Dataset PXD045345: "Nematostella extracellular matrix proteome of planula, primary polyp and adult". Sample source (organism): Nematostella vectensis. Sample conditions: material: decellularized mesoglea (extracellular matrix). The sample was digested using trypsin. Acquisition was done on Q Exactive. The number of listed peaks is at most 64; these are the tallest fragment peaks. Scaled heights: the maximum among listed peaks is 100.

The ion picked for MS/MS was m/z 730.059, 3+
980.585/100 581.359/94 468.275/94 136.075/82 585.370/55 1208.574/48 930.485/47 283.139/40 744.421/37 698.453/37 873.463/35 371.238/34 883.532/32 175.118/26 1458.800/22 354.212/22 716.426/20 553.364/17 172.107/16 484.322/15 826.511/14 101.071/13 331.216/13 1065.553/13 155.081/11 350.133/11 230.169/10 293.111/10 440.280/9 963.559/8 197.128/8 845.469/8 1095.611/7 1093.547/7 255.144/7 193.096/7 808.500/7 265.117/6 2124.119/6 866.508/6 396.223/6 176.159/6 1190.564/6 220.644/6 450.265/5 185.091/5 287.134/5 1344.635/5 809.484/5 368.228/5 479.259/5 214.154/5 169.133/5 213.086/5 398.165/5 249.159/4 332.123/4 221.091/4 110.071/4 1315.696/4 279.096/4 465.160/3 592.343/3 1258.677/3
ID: (tmt)-THLYEGYDPGQITLPVR (0.99)
Modifications: a TMT 6/10/11-plex tag on the N-terminus
Formula: C97[13C]4H155N24[15N]O29
Calculated mass: 2187.1527 Da
Explained intensity: 92%
Bond coverage: 15 of 16
Protein: Purine nucleoside phosphorylase (NEMVEDRAFT_v1g207799, A7S700)
Protein positions: 96-112
Taxon: Nematostella vectensis
Measured neutral mass: 2187.155 Da
Ions assigned: {"Imm-Q": 101.071, "Imm-H": 110.071, "Imm-Y": 136.075, "int. PG": 155.081, "int. PV-CO": 169.133, "y1": 175.118, "int. DP-CO": 185.091, "int. GY-CO": 193.096, "int. PV": 197.128, "int. DP": 213.086, "int. GY": 221.091, "cleaved tag": 230.169, "int. YE-CO": 265.117, "int. YD": 279.096, "int. PGQ": 283.139, "int. YE": 293.111, "b1": 331.216, "int. YEG-H2O": 332.123, "int. YEG": 350.133, "y3-NH3": 354.212, "y3": 371.238, "int. PGQI": 396.223, "int. DPGQ": 398.165, "a2": 440.280, "b2-H2O": 450.265, "int. EGYD": 465.160, "b2": 468.275, "y4": 484.322, "a3": 553.364, "b3": 581.359, "y5": 585.370, "y6": 698.453, "a4": 716.426, "b4": 744.421, "y7-H2O": 808.500, "y7-NH3": 809.484, "y7": 826.511, "a5": 845.469, "y8-NH3": 866.508, "b5": 873.463, "y8": 883.532, "b6": 930.485, "y9-NH3": 963.559, "y9": 980.585, "a7": 1065.553, "b7": 1093.547, "y10": 1095.611, "b8-H2O": 1190.564, "b8": 1208.574, "y11": 1258.677, "y12": 1315.696, "b10-H2O": 1344.635}